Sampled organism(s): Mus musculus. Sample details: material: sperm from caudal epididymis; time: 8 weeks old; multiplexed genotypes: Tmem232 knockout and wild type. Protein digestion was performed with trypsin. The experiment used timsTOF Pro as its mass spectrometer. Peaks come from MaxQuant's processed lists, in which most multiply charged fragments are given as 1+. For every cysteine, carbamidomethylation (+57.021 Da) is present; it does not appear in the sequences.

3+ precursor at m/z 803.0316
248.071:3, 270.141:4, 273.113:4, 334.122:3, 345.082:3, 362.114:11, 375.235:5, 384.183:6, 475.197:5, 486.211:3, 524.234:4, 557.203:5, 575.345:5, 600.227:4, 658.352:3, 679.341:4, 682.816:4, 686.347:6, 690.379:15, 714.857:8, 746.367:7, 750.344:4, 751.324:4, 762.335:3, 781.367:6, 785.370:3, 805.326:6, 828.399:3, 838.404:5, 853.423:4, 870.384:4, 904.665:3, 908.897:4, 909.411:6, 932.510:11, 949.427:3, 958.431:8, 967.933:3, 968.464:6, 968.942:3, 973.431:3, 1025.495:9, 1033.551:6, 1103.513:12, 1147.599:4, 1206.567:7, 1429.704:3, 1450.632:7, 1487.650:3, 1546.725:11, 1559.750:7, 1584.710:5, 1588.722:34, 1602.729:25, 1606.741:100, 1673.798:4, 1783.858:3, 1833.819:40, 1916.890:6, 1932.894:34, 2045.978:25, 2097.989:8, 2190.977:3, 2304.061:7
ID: NSCIVCNMGHSNTEIDVTSLR 0.99
Mass error: +0.1 ppm
Matched intensity: 37%
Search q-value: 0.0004
Protein's organism: Mus musculus
Precursor neutral mass: 2406.073 Da
Order not fixed by the main ion series: N1-S2, H10-S11, E14-I15, D16-T18, S19-R21
Explained peaks: 375.24 = y_3; 690.38 = y_6; 932.51 = y_8; 1033.55 = y_9; 1147.60 = y_10; 686.35 = y_12++; 714.86 = y_13++; 1559.75 = y_14; 1673.80 = y_15; 1833.82 = y_16; 1932.89 = y_17; 2045.98 = y_18; 1103.51 = y_19++; 362.11 = b_3; 475.20 = b_4; 828.40 = y_15-H2O++; 908.90 = y_16-NH3++; 958.43 = y_17-NH3++; 334.12 = a_3